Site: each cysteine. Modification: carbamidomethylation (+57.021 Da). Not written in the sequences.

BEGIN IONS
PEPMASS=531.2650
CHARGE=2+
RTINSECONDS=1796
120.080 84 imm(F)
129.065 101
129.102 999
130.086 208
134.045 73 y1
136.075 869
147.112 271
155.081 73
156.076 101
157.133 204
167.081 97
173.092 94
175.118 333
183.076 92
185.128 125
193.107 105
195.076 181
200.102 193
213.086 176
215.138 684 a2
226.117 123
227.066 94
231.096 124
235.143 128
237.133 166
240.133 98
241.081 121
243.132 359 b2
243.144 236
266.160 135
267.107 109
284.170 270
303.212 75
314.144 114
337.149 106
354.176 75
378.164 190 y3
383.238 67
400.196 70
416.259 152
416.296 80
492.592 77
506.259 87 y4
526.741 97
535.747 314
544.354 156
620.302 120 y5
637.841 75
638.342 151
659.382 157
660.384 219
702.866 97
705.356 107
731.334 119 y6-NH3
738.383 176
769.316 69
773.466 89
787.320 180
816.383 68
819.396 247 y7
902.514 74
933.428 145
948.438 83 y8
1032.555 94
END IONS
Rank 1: IEAQNKPFD
Match probability: 90%
Elemental formula: C47H72N12O16; Matched intensity: 19%; Bonds covered: 6 of 8; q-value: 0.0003; Precursor neutral mass: 1060.515 Da; Order not fixed by the main ion series: A3-Q4, P7-F8

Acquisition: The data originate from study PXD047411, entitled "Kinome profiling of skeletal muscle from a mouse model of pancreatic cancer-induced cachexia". Source species: Mus musculus. Sample conditions: strain: C57BL/6J; material: quadriceps muscle; extract: multiplexed kinase inhibitor bead enrichment. The digestion used trypsin. Which instrument and fragmentation? Q Exactive HF and HCD.